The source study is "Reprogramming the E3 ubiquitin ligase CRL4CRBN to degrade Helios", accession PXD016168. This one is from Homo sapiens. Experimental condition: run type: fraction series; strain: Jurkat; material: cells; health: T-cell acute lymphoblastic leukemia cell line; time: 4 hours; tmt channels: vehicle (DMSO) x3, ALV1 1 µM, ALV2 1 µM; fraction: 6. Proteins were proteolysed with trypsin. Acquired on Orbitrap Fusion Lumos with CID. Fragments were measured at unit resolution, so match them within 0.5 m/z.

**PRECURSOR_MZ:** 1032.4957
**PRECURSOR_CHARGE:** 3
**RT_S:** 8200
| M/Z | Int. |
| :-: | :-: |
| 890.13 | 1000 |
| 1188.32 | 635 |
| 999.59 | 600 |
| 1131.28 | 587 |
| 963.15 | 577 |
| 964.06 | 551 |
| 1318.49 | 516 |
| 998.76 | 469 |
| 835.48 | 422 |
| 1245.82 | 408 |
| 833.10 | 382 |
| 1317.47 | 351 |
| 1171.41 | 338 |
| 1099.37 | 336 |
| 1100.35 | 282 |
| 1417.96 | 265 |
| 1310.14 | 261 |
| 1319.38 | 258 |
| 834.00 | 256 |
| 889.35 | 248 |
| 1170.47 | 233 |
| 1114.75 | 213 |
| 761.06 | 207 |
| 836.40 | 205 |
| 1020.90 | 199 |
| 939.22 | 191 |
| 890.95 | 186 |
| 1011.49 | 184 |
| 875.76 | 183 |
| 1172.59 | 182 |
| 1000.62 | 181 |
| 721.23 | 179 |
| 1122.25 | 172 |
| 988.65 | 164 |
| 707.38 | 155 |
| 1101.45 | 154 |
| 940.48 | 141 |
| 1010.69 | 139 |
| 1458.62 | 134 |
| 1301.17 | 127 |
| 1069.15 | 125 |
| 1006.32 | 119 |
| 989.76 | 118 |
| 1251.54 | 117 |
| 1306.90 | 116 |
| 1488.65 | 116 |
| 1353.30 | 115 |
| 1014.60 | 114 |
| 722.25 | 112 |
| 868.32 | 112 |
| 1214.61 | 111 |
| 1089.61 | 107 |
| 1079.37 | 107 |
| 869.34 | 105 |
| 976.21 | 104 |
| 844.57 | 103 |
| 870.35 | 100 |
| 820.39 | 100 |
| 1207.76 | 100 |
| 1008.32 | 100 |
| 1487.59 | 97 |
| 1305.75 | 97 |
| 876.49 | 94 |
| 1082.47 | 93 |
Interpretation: [TMT6plex]-VHAAVQPGSLDSESGIFAC[Carbamidomethyl]AFDQSESR selected as M+1 (prob. 55%); alternatively [TMT6plex]-VHAAVQ[Deamidated]PGSLDSESGIFAC[Carbamidomethyl]AFDQSESR (prob. 10%); alternatively [TMT6plex]-VHAAVQPGSLDSESGIFAC[Carbamidomethyl]AFDQ[Deamidated]SESR (prob. 5%)
What each peak is for the first candidate: 721.23 -> y6 | 868.32 -> y7 +F | 939.22 -> y8 +A | 1099.37 -> y9 +C[Carbamidomethyl] | 1170.47 -> y10 +A | 1317.47 -> y11 +F | 1487.59 -> y13 +GI | 707.38 -> b5 | 835.48 -> b6 +Q | 761.06 -> b13 2+ | 833.10 -> b15 2+ +SG | 889.35 -> b16 2+ +I | 963.15 -> b17 2+ +F | 998.76 -> b18 2+ +A | 836.40 -> b6 isotope | 1100.35 -> y9 isotope